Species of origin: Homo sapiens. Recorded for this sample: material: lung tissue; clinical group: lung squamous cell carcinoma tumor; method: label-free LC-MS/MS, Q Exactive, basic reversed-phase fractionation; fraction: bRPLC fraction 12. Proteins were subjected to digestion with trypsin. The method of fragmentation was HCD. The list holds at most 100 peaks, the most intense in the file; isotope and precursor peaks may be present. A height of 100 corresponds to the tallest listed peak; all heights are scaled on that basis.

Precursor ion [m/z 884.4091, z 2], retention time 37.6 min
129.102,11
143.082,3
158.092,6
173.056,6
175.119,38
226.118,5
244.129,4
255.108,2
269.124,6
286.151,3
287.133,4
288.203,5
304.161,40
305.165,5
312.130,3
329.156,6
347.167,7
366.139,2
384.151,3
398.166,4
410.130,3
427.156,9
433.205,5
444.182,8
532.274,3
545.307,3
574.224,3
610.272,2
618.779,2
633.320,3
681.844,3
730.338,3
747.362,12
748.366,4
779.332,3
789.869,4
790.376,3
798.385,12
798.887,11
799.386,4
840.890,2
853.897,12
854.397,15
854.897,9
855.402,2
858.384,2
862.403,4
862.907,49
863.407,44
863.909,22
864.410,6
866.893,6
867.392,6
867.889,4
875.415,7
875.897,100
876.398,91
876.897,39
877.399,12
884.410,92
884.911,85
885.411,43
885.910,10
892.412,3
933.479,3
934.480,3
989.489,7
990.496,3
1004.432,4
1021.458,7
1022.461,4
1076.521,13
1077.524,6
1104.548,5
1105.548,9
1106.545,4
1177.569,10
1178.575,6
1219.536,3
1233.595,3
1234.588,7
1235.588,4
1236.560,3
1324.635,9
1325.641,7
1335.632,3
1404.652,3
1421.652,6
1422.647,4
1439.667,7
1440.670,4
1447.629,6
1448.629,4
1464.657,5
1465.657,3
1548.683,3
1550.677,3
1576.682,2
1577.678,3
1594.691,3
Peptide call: [Carbamyl]-ERDFTSLENTVEER (prob. 0.99)
Modified residues: carbamylation on the N-terminus
Monoisotopic mass: 1766.8071 Da
Precursor mass error: -2.0 ppm
Backbone bonds with an ion: 13 of 13
Taxon: Homo sapiens
Measured neutral mass: 1766.804 Da
Interpreted peaks: 158.092: y1-NH3, 173.056: b1, 175.119: y1, 286.151: y2-H2O, 287.133: y2-NH3, 304.161: y2, 305.165: y2 isotope, 312.130: b2-NH3, 329.156: b2, 427.156: b3-NH3, 433.205: y3, 444.182: b3, 532.274: y4, 574.224: b4-NH3, 610.272: b10-NH3²⁺, 618.779: b10²⁺, 633.320: y5, 730.338: y6-NH3, 747.362: y6, 748.366: y6 isotope, 779.332: b6, 789.869: y13-NH3²⁺, 790.376: y13-NH3²⁺ isotope, 798.385: y13²⁺, 798.887: y13²⁺ isotope, 799.386: y13²⁺ 2nd isotope, 875.415: parent-H2O²⁺, 875.897: parent-NH3²⁺, 876.398: parent-NH3²⁺ isotope, 876.897: parent-NH3²⁺ 2nd isotope, 877.399: parent-NH3²⁺ 3rd isotope, 884.410: parent²⁺, 884.911: parent²⁺ isotope, 885.411: parent²⁺ 2nd isotope, 885.910: parent²⁺ 3rd isotope, 892.412: b7, 989.489: y8, 990.496: y8 isotope, 1004.432: b8-NH3, 1021.458: b8, 1022.461: b8 isotope, 1076.521: y9, 1077.524: y9 isotope, 1177.569: y10, 1178.575: y10 isotope, 1236.560: b10, 1324.635: y11, 1325.641: y11 isotope, 1421.652: y12-H2O, 1422.647: y12-H2O isotope, 1439.667: y12, 1440.670: y12 isotope, 1447.629: b12-NH3, 1448.629: b12-NH3 isotope, 1464.657: b12, 1465.657: b12 isotope, 1576.682: b13-NH3, 1577.678: b13-NH3 isotope